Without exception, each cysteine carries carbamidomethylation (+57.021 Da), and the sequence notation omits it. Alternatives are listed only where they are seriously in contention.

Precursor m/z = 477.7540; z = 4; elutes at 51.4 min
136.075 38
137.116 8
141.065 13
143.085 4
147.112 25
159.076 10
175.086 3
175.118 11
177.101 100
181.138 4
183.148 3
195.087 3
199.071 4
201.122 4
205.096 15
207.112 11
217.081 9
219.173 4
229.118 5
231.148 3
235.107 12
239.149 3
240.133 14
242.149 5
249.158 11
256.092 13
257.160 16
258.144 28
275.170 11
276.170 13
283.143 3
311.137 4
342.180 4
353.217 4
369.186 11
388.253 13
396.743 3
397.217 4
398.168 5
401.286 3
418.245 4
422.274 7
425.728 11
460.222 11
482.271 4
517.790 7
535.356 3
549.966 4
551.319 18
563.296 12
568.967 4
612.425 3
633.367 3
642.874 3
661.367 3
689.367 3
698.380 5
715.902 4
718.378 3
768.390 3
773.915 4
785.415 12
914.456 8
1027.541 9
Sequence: GFGTDFKKLESFYIQK
Estimated confidence: secure, 99%
PTMs: none
Theoretical neutral mass: 1906.9829 Da
Mass error: +2.1 ppm
Intensity explained: 65%
Bonds covered: 10 of 15
From protein: Beta-hexosaminidase subunit beta (HEXB, P07686)
Position in protein: 375-390
Protein's organism: Homo sapiens
Precursor neutral mass: 1906.987 Da
Stretches of unproven order: G1-F2, G3-D5, F6-K8
What each peak is: 136.075 is imm(Y) | 141.065 is int. GT-H2O | 147.112 is y1 | 159.076 is int. GT | 177.101 is a2 | 199.071 is int. TD-H2O | 205.096 is b2 | 207.112 is int. SF-CO | 217.081 is int. TD | 235.107 is int. SF | 242.149 is int. IQ | 257.160 is y2-H2O | 258.144 is y2-NH3 | 275.170 is y2 | 276.170 is int. FK | 283.143 is int. FY-CO | 311.137 is int. FY | 388.253 is y3 | 398.168 is int. SFY | 551.319 is y4 | 633.367 is y10-H2O²⁺ | 698.380 is y5 | 715.902 is y11²⁺ | 768.390 is y6-NH3 | 785.415 is y6 | 914.456 is y7 | 1027.541 is y8

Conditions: Sample species: Homo sapiens. Digestion enzyme: trypsin. The fragments were produced by HCD.